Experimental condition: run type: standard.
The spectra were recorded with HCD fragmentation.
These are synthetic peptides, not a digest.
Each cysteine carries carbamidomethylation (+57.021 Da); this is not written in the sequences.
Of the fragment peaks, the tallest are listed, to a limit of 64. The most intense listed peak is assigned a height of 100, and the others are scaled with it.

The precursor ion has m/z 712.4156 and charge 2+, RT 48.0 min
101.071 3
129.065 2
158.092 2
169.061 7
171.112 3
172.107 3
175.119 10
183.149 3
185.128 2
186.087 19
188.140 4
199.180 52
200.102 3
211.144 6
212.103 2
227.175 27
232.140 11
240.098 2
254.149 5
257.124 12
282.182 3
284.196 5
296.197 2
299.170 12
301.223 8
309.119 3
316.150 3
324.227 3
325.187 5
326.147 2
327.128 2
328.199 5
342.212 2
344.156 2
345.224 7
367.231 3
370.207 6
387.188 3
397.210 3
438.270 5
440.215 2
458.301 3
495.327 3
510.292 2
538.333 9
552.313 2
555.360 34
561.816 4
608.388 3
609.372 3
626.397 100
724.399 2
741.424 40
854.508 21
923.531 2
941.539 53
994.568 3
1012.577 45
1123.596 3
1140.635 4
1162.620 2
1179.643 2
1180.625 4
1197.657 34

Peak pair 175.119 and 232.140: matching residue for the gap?
The interval measures 57.021 and matches glycine (G), residue mass 57.021.

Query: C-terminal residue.
R, that is, arginine.

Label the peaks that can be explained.
175.119 y1 +R | 232.140 y2 +G | 345.224 y3 +L | 555.360 y5 +PL | 626.397 y6 +A | 741.424 y7 +D | 854.508 y8 +L | 941.539 y9 +S | 1012.577 y10 +A | 1140.635 y11 +Q | 1197.657 y12 +G | 227.175 b2 +LL | 284.196 b3 +G | 158.092 y1-NH3 | 328.199 y3-NH3 | 538.333 y5-NH3 | 609.372 y6-NH3 | 724.399 y7-NH3 | 923.531 y9-H2O | 994.568 y10-H2O | 561.816 y11-H2O^2 | 1179.643 y12-H2O | 1180.625 y12-NH3 | 552.313 b6-H2O | 199.180 a2 | 171.112 internal LG | 172.107 internal QA-CO | 183.149 internal PL-CO | 186.087 internal GQ | 200.102 internal QA | 211.144 internal PL | 257.124 internal GQA | 282.182 internal APL | 299.170 internal LGQ | 316.150 internal SLD | 324.227 internal PLL | 344.156 internal GQAS | 370.207 internal LGQA | 387.188 internal ASLD | 397.210 internal LDAP | 101.071 imm. Q

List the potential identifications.
LLGQASLDAPLLGR (99%)

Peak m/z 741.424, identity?
m/z 741.424 = y7; the last 7 residues (DAPLLGR), charge 1+.

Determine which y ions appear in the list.
y1, y2, y3, y5, y6, y7, y8, y9, y10, y11 and y12.